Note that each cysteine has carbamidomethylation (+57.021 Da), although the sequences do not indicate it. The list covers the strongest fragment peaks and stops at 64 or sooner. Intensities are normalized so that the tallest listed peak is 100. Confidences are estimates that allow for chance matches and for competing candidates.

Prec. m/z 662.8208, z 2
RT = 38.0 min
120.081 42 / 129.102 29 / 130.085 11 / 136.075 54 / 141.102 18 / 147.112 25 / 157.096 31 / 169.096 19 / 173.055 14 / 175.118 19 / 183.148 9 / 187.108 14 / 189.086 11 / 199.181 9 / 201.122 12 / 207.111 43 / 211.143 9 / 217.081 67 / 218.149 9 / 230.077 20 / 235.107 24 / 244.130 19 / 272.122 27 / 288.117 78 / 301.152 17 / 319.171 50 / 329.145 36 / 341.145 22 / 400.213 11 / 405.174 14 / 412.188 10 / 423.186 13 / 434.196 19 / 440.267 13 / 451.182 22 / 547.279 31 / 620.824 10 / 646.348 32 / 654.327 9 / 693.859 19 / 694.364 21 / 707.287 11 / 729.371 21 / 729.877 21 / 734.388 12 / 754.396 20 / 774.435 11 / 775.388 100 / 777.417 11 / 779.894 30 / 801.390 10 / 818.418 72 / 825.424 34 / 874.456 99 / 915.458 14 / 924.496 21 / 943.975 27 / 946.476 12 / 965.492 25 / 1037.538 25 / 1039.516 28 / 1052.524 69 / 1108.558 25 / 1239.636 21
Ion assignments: 175.12 is y1, 319.17 is y3, 434.20 is y4, 547.28 is y5, 646.35 is y6, 775.39 is y7, 874.46 is y8, 1108.56 is y10, 217.08 is b2, 288.12 is b3, 451.18 is b4, 189.09 is a2, 423.19 is a4, 136.08 is imm(Y)
Best match: TDAYVEVLDGSR
Confidence: 0.99
Mods: none
Chemical formula: C56H89N15O22
Calculated monoisotopic mass: 1323.6307 Da
Intensity explained: 37%
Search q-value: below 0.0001
Source protein: Suppressor of Ty 6 homolog (emb-5, P34703)
Taxon: Caenorhabditis elegans
Stretches of unproven order: T1-D2, G10-S11

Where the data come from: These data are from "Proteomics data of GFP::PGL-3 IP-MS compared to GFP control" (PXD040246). Material from Caenorhabditis elegans was analysed. The sample: material: embryos; treatment: heat stress (26 °C); extract: GFP-Trap immunoprecipitation. Proteolysis: trypsin. Fragmentation was carried out by HCD, with Orbitrap Exploris 480 as the instrument.